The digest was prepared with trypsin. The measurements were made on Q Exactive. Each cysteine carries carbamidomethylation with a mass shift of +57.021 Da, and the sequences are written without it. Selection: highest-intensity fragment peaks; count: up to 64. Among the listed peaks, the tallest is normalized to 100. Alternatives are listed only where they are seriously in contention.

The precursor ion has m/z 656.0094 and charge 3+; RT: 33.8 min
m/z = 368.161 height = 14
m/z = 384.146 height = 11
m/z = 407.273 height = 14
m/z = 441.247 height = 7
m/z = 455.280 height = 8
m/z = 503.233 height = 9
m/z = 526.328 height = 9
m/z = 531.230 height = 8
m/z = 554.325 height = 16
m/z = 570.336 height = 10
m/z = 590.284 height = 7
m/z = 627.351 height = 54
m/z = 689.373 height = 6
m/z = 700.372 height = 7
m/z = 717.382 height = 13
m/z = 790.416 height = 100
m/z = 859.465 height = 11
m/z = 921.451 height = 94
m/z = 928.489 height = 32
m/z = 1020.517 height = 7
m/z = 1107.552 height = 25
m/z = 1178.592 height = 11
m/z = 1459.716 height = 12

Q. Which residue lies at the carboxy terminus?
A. K, lysine.

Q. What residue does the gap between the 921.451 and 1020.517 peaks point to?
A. The gap comes to 99.066. The residue that fits is valine (V), residue mass 99.068.

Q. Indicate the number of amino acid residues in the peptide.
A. It has 18 residues.

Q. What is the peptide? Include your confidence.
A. {"LGVGQVYAASVMYGYFLK": "99%"}

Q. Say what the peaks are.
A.
ion	m/z
y3	407.273
y4	570.336
y5	627.351
y6	790.416
y7	921.451
y8	1020.517
y9	1107.552
y10	1178.592
b6	554.325
b7	717.382
b9	859.465
b7-NH3	700.372
b10-H2O	928.489
int GYF	368.161

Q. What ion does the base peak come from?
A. Ion y6 is the peak at m/z 790.416: the last 6 residues (YGYFLK), charge 1+.

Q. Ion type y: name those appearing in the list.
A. y3, y4, y5, y6, y7, y8, y9 and y10.

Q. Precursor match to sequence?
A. m/z calculated: 656.0096. Resulting error: -0.3 ppm.

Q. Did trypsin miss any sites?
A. No.